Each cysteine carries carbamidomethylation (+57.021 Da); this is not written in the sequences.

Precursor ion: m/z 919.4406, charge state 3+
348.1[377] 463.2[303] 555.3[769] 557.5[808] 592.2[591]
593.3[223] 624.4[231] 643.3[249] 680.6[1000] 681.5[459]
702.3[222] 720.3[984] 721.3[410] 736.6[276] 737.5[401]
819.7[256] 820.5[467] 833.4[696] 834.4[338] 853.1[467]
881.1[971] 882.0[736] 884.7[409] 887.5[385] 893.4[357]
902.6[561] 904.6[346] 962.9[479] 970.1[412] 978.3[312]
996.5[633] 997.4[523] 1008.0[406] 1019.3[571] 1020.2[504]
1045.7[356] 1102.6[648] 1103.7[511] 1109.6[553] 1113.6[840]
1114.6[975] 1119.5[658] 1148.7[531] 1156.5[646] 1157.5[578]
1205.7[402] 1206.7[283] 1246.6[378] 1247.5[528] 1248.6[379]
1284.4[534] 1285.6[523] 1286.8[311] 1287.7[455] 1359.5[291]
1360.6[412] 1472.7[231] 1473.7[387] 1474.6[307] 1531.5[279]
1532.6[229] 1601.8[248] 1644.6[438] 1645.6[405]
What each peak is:
  348.1 y2 +YR[+10.0083]
  463.2 y3 +D
  592.2 y4 +E
  720.3 y5 +Q
  833.4 y6 +L
  996.5 y7 +Y
  1156.5 y8 +C
  1284.4 y9 +Q
  819.7 y12^2 +QLL
  1246.6 b11
  1359.5 b12 +L
  680.6 b12^2
  1472.7 b13 +L
  736.6 b13^2
  881.1 b15^2 +QC
  962.9 b16^2 +Y
  1019.3 b17^2 +L
  702.3 y5-H2O
  593.3 y4 13C
  721.3 y5 13C
  834.4 y6 13C
  1157.5 y8 13C
  1285.6 y9 13C
ID: FLGLDEEQSVQLLQCYLQEDYR[+10.0083]
Conf.: 99%
Close rivals: n/a
Modified residues: a heavy SILAC label on R22
Chemical formula: C115[13C]6H184N26[15N]4O41S
Calculated monoisotopic mass: 2755.3039 Da
Precursor error: -1.4 ppm
Intensity explained: 38%
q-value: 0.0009
Protein: Nucleoporin NUP188 (NUP188, Q5SRE5)
Protein's organism: Homo sapiens
Residues the ladder does not order: F1-V10, Y21-R22

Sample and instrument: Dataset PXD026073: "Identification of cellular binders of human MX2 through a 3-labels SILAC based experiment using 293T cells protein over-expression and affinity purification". Biological source: Homo sapiens. The enzyme used for digestion was trypsin. The instrument in this experiment was LTQ Orbitrap Velos. Fragment m/z values are accurate only to about 0.5.